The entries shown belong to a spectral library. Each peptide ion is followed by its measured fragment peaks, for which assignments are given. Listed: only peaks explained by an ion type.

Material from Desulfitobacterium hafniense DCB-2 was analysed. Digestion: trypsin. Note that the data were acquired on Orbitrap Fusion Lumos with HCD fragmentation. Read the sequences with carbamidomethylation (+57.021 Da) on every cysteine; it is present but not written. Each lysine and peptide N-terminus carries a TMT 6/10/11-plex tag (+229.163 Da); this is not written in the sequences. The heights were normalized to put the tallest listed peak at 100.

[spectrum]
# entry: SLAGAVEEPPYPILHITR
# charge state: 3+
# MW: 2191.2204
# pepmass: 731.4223
# m/e	Abundance	assignment
102.056	12	E immonium
110.072	8	H immonium
136.077	17	Y immonium
175.121	8	y1
183.151	10	int(PI-CO)
211.146	8	int(PI)
223.157	8	int(LH-CO)
230.172	10	cleaved tag
233.131	21	int(PY-CO)
251.153	12	int(LH)
259.095	6	int(EE)
261.126	9	int(PY)
317.205	10	b1
358.180	10	int(PPY)
389.255	6	y3
425.273	12	y7++
430.291	15	b2
461.291	8	int(PILH)
501.329	19	b3
509.288	6	y4-NH3
526.315	16	y4
558.351	40	b4
601.393	23	a5
603.859	12	y10++
604.360	13	y10++ isotope
629.388	100	b5
639.399	14	y5
700.462	9	a6
728.457	48	b6
752.484	9	y6
829.506	6	a7
832.511	6	y7-NH3
849.538	71	y7
857.501	43	b7
958.550	9	a8
986.544	33	b8
1012.602	19	y8
1109.656	48	y9
1206.709	30	y10
Reliability: 99%

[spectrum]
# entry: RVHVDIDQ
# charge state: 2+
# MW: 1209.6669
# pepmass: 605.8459
# m/e	Abundance	assignment
110.072	43	H immonium
147.078	8	y1
209.141	5	int(VH-CO)
230.172	25	cleaved tag
237.136	4	int(VH)
262.106	8	y2
361.240	10	b4++
386.275	7	b1
410.241	38	b5-NH3++
418.755	100	b5++
468.319	10	b2-NH3
475.299	6	b6++
524.299	5	b7-NH3++
532.811	36	b7++
622.404	7	b3
819.475	10	b5-NH3
836.500	16	b5
1064.615	6	b7
Reliability: 98%

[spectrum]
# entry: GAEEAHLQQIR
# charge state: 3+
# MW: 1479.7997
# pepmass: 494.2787
# m/e	Abundance	assignment
110.073	100	H immonium
158.094	10	y1-NH3
175.121	30	y1
181.111	6	int(AH-CO)
209.106	12	int(AH)
223.158	10	int(HL-CO)
230.173	7	cleaved tag
242.153	11	int(LQ)
251.153	8	int(HL)
257.128	5	int(QQ)
271.180	8	y2-NH3
287.195	6	b1
288.207	8	y2
330.238	7	a2
358.234	18	b2
370.213	10	int(LQQ)
397.740	17	y6++
399.240	6	y3-NH3
412.714	27	b6++
416.267	16	y3
459.283	14	a3
469.258	5	b7++
487.278	52	b3
526.317	8	y4-H2O
527.301	11	y4-NH3
533.288	6	b8++
544.327	59	y4
588.327	29	a4
616.322	100	b4
657.413	79	y5
659.365	24	a5
687.360	80	b5
794.473	14	y6
865.511	5	y7
Reliability: 99%

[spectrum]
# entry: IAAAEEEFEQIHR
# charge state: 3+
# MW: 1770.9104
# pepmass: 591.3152
# m/e	Abundance	assignment
102.056	46	E immonium
110.072	20	H immonium
120.082	66	F immonium
175.120	57	y1
230.172	81	cleaved tag
241.084	20	int(EE-H2O)
259.095	12	int(EE)
295.154	19	y2-NH3
312.181	35	y2
315.262	13	a1
343.258	29	b1
414.295	46	b2
425.266	25	y3
485.333	100	b3
553.325	41	y4
556.371	94	b4
657.419	15	a5
682.369	46	y5
685.414	92	b5
786.463	12	a6
814.458	57	b6
829.438	48	y6
943.501	42	b7
958.482	22	y7
1087.524	12	y8
1088.528	14	y8 isotope
Reliability: 99%

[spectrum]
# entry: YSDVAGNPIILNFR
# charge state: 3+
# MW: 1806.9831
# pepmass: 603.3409
# m/e	Abundance	assignment
120.082	10	F immonium
136.077	10	Y immonium
158.094	9	y1-NH3
172.073	6	int(GN)
175.121	10	y1
183.151	28	int(PI-CO)
211.146	16	int(PI)
230.172	35	cleaved tag
305.163	12	y2-NH3
393.237	9	b1
419.208	12	y3-NH3
480.270	6	b2
549.319	31	y4
595.298	100	b3
662.404	56	y5
694.368	54	b4
765.405	19	b5
775.489	19	y6
822.427	24	b6
872.543	40	y7
908.477	6	a7
936.471	32	b7
Reliability: 99%